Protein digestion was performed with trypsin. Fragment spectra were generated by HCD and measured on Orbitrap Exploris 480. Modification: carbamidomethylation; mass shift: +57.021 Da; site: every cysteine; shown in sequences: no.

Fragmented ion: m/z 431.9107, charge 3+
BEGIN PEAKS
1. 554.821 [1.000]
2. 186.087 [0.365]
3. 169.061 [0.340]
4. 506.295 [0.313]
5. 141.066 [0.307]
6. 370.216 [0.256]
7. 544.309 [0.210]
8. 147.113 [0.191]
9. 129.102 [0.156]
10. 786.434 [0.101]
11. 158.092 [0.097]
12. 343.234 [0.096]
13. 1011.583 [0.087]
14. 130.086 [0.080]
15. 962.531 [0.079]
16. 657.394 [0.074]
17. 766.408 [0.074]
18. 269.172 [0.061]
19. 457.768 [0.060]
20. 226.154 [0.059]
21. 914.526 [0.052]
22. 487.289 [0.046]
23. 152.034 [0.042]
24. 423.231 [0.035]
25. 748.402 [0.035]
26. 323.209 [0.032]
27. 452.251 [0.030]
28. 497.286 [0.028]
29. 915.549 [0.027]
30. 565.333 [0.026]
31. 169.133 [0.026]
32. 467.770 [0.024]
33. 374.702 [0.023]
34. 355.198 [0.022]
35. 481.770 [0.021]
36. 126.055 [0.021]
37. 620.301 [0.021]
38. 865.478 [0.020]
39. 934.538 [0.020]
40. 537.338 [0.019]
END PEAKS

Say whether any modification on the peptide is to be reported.
The answer is no.

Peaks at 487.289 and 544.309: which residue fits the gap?
The gap equals 57.020 and corresponds to glycine (G), which has a residue mass of 57.021.

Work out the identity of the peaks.
y1 147.113; y3 343.234; y5 487.289; y6 544.309; y7 657.394; y8 786.434; y9 914.526; y9++ 457.768; y10 1011.583; y10++ 506.295; y11++ 554.821; y11+++ 370.216; b2 186.087; y1-H2O 129.102; y1-NH3 130.086; y10-H2O++ 497.286; b2-NH3 169.061; b6-NH3 620.301; a2 158.092; PK internal 226.154; PPK internal 323.209; PKE internal 355.198; PPKE internal 452.251; PPKEI internal 565.333

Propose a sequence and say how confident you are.
ANPPKEIGGSPVK, 99%